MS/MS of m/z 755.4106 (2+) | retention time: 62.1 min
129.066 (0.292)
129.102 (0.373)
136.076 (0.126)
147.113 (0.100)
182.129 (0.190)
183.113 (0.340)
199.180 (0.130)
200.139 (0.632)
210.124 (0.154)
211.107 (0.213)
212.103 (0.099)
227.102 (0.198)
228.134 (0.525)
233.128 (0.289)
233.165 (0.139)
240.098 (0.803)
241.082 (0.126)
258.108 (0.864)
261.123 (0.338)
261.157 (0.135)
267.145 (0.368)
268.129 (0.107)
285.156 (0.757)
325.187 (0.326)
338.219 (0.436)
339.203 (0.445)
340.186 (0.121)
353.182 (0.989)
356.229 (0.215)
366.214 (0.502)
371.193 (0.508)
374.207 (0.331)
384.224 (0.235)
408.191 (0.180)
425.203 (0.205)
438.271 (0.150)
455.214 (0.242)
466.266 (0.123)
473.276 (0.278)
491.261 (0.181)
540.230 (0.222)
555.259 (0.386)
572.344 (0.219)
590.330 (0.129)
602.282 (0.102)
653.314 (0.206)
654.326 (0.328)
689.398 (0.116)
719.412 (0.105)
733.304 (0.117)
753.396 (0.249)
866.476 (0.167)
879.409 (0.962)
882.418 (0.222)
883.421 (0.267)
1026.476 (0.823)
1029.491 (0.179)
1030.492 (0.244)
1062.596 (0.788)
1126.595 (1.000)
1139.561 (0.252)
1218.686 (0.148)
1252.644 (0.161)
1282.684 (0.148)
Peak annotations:
y1 +K	147.113
y2 +N	261.157
y3 +M[Oxidation]	408.191
y4 +F	555.259
y5 +V	654.326
y6 +V	753.396
y7 +I	866.476
y9 +PY	1126.595
y11 +GV	1282.684
b2 +QV	228.134
b3 +G	285.156
b4 +V	384.224
y1-H2O	129.102
y4-CH4SO	491.261
y5-CH4SO	590.330
y6-CH4SO	689.398
y9-CH4SO	1062.596
y11-CH4SO	1218.686
b2-H2O	210.124
b2-NH3	211.107
b3-H2O	267.145
b3-NH3	268.129
b4-H2O	366.214
a2	200.139
a4	356.229
internal PYI	374.207
internal VPYI	473.276
internal PYIVV	572.344
internal PYIVVF	719.412
imm. Y	136.076
Best hit: QVGVPYIVVFM[Oxidation]NK (very strong)
Modifications: oxidation on M11; Elemental formula: C71H112N16O18S; Bonds covered: 10 of 12; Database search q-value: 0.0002; Measured neutral mass: 1508.807 Da; Order taken from the database: Q1-V2, P5-Y6

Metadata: The proteins were cleaved with trypsin. Note that the data were acquired on Orbitrap Fusion with HCD fragmentation.